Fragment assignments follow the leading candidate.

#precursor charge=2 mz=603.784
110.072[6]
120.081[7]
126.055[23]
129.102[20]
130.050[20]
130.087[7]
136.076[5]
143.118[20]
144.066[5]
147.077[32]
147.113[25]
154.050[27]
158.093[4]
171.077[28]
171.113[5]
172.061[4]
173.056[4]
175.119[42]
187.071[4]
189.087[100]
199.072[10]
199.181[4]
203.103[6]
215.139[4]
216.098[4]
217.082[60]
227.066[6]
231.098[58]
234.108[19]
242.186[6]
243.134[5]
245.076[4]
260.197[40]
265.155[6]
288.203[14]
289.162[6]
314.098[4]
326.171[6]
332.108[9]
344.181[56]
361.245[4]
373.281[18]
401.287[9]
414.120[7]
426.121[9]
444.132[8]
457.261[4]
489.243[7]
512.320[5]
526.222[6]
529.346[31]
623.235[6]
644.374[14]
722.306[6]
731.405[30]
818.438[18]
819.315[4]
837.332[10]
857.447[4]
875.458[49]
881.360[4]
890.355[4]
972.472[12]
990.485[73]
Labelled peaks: y1-NH3 158.093; int DG 173.056; y1 175.119; a2 189.087; b2-H2O 199.072; b2 217.082; int ED-H2O 227.066; int ED 245.076; y2 288.203; b3-H2O 314.098; b3 332.108; y3 401.287; y4-NH3 512.320; y4 529.346; y5 644.374; y6 731.405; y7 818.438; y8-H2O 857.447; y8 875.458; y9-H2O 972.472; y9 990.485
Possible sequences: {"SEDGSSDQLLR": 0.99}
Intensity explained: 48%
Bond coverage: 9 of 10
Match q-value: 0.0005

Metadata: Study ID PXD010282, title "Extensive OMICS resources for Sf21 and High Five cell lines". The study covers Spodoptera frugiperda and Trichoplusia ni. The sample: strain: Sf21; material: cells; extract: tryptic peptides, high pH reversed-phase prefractionated; method: MaxQuant Andromeda peak list, HCD FTMS. Protease used: trypsin. Multiply charged fragments may be listed at their singly charged m/z, since the data were charge-deconvoluted.